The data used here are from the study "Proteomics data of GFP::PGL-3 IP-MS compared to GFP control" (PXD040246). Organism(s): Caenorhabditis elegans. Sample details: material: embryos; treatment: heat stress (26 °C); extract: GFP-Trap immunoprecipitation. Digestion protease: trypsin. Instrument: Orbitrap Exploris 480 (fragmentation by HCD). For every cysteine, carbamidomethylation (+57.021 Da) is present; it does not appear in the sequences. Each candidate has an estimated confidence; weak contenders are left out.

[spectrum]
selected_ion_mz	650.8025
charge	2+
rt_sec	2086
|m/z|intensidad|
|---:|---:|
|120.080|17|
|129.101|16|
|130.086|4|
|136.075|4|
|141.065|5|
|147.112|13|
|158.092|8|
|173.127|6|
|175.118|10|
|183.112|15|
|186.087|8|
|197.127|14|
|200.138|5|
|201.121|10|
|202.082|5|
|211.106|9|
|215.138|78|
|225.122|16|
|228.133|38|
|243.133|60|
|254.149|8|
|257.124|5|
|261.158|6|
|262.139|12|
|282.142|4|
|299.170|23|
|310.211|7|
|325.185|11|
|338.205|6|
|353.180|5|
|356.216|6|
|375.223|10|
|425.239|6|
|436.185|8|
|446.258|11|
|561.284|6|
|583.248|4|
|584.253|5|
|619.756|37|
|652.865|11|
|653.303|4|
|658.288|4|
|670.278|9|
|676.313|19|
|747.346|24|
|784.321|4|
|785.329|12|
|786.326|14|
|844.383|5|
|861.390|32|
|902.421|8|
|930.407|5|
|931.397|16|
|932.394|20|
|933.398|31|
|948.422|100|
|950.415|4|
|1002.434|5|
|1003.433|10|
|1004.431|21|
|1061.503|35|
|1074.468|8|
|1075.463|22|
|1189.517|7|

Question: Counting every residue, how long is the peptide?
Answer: 11 residues in total.

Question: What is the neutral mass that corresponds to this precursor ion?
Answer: The m/z less the proton mass (1.00728), all multiplied by 2, is 1299.590 Da.

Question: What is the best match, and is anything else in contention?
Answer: LNAAFNSFCEK (0.99)

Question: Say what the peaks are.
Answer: F immonium 120.080, y1-H2O 129.101, y1-NH3 130.086, y1 147.112, a2 200.138, b2-NH3 211.106, b2 228.133, b3-NH3 282.142, b3 299.170, b4-NH3 353.180, y3 436.185, y4 583.248, y5 670.278, y6 784.321, y7 931.397, y8 1002.434

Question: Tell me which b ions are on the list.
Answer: b2 and b3.